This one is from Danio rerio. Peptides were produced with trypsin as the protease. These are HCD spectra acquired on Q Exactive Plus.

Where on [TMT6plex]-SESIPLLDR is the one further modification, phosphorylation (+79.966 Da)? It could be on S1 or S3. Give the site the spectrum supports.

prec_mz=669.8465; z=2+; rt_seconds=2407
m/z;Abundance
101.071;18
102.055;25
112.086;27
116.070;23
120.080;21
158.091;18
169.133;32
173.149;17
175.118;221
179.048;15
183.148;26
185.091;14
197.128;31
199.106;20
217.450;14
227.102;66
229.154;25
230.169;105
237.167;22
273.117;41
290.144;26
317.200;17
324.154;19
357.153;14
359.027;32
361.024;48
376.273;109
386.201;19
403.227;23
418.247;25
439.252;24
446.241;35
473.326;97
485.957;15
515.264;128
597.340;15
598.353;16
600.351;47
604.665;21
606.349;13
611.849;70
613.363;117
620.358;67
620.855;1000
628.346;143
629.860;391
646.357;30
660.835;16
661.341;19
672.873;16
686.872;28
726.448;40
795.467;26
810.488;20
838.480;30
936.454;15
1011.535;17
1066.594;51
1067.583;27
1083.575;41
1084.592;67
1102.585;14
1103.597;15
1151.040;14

[TMT6plex]-SES[Phospho]IPLLDR, modified at S3. The modification must be on S3, not on S1, to fit b1 at 317.200 and b2 at 446.241.

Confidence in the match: 99%
Marked peaks: 620.855 is precursor-H3PO4²⁺, 175.118 is y1, 628.346 is b4-H3PO4, 515.264 is b3-H3PO4, 613.363 is y5, 230.169 is whole tag, 1066.594 is b8-H3PO4, 273.117 is y2-NH3, 726.448 is y6, 446.241 is b2, 838.480 is b6-H3PO4, 112.086 is R-NH3 immonium, 290.144 is y2, 795.467 is y7-H3PO4, 102.055 is E immonium, 418.247 is a2, 439.252 is int(PLLD), 403.227 is y3, 661.341 is precursor-H2O²⁺ iso1, 386.201 is y3-NH3, 158.091 is y1-NH3, 317.200 is b1, 660.835 is precursor-H2O²⁺, 936.454 is b6